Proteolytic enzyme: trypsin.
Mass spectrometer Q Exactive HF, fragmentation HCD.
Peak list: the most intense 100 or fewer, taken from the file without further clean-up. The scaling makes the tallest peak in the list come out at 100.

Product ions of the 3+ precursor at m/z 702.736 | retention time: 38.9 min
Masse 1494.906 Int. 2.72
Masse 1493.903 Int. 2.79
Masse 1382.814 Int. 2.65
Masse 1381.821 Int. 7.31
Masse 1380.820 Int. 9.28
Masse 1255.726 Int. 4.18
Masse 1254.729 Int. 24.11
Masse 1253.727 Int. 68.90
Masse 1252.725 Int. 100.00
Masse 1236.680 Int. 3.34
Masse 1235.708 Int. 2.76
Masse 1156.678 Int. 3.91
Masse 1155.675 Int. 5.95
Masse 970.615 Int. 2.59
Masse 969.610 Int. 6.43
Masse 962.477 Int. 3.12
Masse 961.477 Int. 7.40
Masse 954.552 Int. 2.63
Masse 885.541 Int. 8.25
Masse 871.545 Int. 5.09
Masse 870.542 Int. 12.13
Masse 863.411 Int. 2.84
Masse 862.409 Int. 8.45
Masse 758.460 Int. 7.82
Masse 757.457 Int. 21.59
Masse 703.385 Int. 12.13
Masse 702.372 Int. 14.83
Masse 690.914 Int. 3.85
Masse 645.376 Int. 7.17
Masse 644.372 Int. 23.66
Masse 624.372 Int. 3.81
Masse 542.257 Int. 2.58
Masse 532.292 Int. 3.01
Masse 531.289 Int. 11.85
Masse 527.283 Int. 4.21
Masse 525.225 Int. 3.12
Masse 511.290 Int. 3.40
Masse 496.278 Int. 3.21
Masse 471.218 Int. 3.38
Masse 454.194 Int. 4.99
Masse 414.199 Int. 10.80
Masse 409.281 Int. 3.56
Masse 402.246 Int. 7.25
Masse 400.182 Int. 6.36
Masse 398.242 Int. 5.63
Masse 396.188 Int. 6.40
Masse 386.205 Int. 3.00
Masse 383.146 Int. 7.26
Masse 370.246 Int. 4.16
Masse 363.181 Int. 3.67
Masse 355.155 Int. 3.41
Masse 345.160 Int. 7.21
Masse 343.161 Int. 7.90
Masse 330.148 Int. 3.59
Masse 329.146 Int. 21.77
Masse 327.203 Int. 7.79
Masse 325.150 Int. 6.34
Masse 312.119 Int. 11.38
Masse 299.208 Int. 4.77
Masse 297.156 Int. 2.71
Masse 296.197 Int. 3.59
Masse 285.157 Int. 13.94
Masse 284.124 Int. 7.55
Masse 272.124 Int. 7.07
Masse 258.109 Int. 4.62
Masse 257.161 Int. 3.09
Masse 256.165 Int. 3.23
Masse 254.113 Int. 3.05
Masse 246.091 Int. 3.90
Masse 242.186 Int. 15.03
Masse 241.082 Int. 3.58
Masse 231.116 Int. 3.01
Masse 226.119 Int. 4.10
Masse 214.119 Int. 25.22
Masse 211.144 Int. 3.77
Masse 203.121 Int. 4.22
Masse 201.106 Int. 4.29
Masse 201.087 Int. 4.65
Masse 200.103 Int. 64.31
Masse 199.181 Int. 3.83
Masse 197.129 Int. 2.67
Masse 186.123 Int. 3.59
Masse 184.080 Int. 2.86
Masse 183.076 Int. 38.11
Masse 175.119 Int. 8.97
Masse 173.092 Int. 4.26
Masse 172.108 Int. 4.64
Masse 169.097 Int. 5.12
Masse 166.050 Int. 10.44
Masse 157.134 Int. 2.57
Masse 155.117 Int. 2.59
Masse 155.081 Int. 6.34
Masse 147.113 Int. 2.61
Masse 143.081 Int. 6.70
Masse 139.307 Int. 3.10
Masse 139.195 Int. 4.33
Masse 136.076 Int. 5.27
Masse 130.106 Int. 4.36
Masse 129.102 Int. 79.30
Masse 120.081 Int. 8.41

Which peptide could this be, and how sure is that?
1) AQEAAAALKPGEVLLLENLR (99%)

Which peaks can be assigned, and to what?
175.119 y1+ +R, 402.246 y3+ +NL, 531.289 y4+ +E, 644.372 y5+ +L, 757.457 y6+ +L, 870.542 y7+ +L, 969.610 y8+ +V, 1155.675 y10+ +GE, 1252.725 y11+ +P, 1380.820 y12+ +K, 690.914 y12++, 1493.903 y13+ +L, 200.103 b2+ +AQ, 329.146 b3+ +E, 400.182 b4+ +A, 471.218 b5+ +A, 542.257 b6+ +A, 1235.708 y11-NH3+, 183.076 b2-NH3+, 312.119 b3-NH3+, 454.194 b5-NH3+, 525.225 b6-NH3+, 172.108 a2+, 143.081 internal AA, 155.081 internal PG, 173.092 internal EA-CO, 201.087 internal EA, 214.119 internal AAA, 242.186 internal LK, 254.113 internal EAA-H2O, 256.165 internal AAL, 258.109 internal QE, 272.124 internal EAA, 284.124 internal PGE, 285.157 internal AAAA, 327.203 internal AAAL, 343.161 internal EAAA, 496.278 internal PGEVL, 184.080 b2-NH3+ isotope, 201.106 b2+ isotope, 330.148 b3+ isotope, 532.292 y4+ isotope, 645.376 y5+ isotope, 758.460 y6+ isotope, 871.545 y7+ isotope, 970.615 y8+ isotope, 1156.678 y10+ isotope, 1253.727 y11+ isotope, 1254.729 y11+ 2nd isotope, 1255.726 y11+ 3rd isotope, 1381.821 y12+ isotope, 1382.814 y12+ 2nd isotope, 1494.906 y13+ isotope

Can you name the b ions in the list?
b2, b3, b4, b5 and b6.

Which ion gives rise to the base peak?
m/z 1252.725 is due to y11+, that is, the last 11 residues (PGEVLLLENLR), charge 1+.